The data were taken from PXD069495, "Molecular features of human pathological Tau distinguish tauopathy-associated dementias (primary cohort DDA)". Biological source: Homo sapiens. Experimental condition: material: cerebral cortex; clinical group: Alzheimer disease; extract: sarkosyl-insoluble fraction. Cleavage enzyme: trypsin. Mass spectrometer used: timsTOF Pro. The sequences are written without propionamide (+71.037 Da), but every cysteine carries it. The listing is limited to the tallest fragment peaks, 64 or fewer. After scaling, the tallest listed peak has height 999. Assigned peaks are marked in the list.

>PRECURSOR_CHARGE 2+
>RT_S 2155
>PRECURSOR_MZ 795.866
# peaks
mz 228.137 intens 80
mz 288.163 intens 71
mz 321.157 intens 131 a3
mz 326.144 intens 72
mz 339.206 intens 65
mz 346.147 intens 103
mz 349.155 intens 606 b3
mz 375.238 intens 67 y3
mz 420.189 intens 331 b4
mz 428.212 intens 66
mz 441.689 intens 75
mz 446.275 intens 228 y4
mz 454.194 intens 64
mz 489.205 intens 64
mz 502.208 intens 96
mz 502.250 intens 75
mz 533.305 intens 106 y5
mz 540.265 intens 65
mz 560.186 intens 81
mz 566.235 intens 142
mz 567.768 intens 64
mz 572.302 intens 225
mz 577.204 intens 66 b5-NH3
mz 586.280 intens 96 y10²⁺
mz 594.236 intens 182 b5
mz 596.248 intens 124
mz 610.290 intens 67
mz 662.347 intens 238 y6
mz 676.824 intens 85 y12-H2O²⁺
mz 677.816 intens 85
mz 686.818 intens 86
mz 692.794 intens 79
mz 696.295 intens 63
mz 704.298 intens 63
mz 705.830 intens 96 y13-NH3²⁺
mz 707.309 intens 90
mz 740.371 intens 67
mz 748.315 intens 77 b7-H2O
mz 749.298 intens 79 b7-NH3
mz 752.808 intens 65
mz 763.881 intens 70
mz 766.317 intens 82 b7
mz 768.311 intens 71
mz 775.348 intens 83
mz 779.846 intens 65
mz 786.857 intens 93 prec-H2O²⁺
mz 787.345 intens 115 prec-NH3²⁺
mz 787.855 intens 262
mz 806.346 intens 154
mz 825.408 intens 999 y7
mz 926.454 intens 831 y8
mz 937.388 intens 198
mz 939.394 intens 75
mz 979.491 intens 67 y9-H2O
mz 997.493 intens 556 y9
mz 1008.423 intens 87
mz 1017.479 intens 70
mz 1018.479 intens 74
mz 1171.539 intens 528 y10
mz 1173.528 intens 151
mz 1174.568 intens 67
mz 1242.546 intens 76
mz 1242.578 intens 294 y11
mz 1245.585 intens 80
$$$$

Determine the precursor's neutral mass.
Take the m/z, subtract 1.00728, multiply what remains by 2, and you get 1589.717 Da.

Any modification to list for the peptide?
No, none.

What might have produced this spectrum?
YGQACATYESASLR (0.99)

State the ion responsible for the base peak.
The signal at m/z 825.408 corresponds to y7, namely the last 7 residues (YESASLR), charge 1+.

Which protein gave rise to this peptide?
Carnitine O-acetyltransferase (CRAT, P43155), residues 445 to 458.

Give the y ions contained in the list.
y3, y4, y5, y6, y7, y8, y9, y10 and y11.